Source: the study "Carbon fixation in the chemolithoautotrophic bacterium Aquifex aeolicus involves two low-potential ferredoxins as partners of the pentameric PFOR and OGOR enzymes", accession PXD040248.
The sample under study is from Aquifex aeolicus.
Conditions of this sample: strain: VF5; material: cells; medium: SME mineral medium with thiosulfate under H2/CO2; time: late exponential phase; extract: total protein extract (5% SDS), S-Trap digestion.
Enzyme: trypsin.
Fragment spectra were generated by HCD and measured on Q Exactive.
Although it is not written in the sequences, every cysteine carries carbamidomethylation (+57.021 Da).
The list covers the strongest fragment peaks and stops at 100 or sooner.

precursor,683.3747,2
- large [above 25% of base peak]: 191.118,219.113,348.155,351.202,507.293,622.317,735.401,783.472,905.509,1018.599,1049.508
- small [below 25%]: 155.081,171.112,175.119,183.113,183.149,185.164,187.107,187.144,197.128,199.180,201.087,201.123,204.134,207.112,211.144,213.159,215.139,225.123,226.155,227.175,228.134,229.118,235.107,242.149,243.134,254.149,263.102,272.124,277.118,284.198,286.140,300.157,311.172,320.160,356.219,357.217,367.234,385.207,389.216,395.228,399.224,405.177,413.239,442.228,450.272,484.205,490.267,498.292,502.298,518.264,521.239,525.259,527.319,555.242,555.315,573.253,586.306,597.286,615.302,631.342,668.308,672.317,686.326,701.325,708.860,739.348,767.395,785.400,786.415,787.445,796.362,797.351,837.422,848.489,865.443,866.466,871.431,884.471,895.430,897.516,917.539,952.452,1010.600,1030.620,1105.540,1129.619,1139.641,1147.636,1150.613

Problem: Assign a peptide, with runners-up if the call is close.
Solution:
1. AFEIGLIDGVFGK, 0.99

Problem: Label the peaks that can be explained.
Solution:
- 191.118: a2
- 219.113: b2
- 905.509: y9
- 348.155: b3
- 351.202: y3
- 735.401: y7
- 1018.599: y10
- 622.317: y6
- 507.293: y5
- 199.180: internal-LI-CO
- 215.139: internal-EI-CO
- 227.175: internal-LI
- 1147.636: y11
- 848.489: y8
- 243.134: internal-EI
- 277.118: internal-FE
- 204.134: y2
- 171.112: internal-IG
- 201.123: internal-ID-CO
- 300.157: internal-EIG
- 286.140: internal-IDG
- 399.224: internal-GLID
- 518.264: b5
- 385.207: internal-IDGV
- 272.124: internal-DGV
- 450.272: y4
- 187.107: y2-NH3
- 490.267: y5-NH3
- 1129.619: y11-H2O
- 631.342: b6
- 225.123: internal-EI-H2O
- 284.198: internal-IGL
- 320.160: a3
- 413.239: internal-EIGL
- 229.118: internal-ID